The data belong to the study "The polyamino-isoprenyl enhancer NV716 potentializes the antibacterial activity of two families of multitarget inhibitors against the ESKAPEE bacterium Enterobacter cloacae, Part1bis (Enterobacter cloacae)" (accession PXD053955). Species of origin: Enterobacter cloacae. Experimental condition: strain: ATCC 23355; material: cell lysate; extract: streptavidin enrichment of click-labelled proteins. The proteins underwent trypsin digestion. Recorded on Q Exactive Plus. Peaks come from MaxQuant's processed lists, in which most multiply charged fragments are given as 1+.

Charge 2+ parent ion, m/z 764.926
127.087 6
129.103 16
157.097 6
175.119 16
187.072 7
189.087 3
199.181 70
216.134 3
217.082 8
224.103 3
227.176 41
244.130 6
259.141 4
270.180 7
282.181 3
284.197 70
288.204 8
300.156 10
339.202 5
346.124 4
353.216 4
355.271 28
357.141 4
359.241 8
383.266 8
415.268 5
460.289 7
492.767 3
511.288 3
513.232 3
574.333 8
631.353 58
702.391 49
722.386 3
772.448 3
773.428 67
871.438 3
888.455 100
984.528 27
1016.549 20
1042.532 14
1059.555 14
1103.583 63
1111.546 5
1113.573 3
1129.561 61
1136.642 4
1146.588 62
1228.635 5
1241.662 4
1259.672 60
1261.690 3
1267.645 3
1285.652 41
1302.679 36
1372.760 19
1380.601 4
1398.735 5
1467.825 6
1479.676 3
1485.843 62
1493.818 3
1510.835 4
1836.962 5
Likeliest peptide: IIGVSK[Carbamyl]DAAGNTALR
Confidence: 90%
Competing matches: -
PTMs: carbamylation on K6; Chemical formula: C64H113N21O22; Bonds covered: 13 of 14; Species: Enterobacter cloacae; Observed mass: 1527.837 Da
What each peak is:
175.12 → y1
288.20 → y2
359.24 → y3
460.29 → y4
574.33 → y5
631.35 → y6
702.39 → y7
773.43 → y8
888.46 → y9
1059.56 → y10
1146.59 → y11
1302.68 → y13
227.18 → b2
284.20 → b3
383.27 → b4
1241.66 → b13
1042.53 → y10-NH3
1129.56 → y11-NH3
1228.64 → y12-NH3
1285.65 → y13-NH3
1398.74 → y14-NH3
199.18 → a2
355.27 → a4
129.10 → int. GV-CO
157.10 → int. GV
187.07 → int. DA
244.13 → int. GVS
259.14 → int. SK[Carbamyl]
270.18 → int. IGV